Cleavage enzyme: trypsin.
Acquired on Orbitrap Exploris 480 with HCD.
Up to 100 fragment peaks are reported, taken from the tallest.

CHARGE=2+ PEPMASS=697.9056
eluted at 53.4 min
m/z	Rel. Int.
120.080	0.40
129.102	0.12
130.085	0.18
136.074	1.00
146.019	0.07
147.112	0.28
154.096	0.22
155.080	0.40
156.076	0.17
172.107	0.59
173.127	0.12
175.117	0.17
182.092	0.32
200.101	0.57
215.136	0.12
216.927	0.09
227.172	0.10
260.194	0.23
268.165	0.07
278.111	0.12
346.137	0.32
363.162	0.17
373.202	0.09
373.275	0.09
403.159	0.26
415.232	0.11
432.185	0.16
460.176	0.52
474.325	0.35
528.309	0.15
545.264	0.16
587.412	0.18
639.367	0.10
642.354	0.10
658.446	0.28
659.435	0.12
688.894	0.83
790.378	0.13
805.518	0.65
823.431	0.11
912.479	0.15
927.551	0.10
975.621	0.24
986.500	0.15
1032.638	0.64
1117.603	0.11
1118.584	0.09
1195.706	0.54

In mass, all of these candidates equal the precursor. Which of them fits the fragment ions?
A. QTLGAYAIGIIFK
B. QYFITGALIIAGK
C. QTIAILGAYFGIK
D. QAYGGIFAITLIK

D; QAYGGIFAITLIK. Count the b and y ions that match: 1 for A, 1 for B, 2 for C and 12 for D.

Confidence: high, 99%
Explained peaks: 120.080 is immonium F | 129.102 is y1-H2O | 130.085 is y1-NH3 | 136.074 is immonium Y | 147.112 is y1 | 172.107 is a2 | 182.092 is b2-H2O | 200.101 is b2 | 215.136 is internal IT | 227.172 is internal LI | 260.194 is y2 | 278.111 is internal YGG | 346.137 is b3-NH3 | 363.162 is b3 | 373.275 is y3 | 403.159 is b4-NH3 | 460.176 is b5-NH3 | 474.325 is y4 | 587.412 is y5 | 658.446 is y6 | 688.894 is p-H2O^2+ | 790.378 is b8-H2O | 805.518 is y7 | 975.621 is y9 | 1032.638 is y10 | 1117.603 is b11-H2O | 1118.584 is b11-NH3 | 1195.706 is y11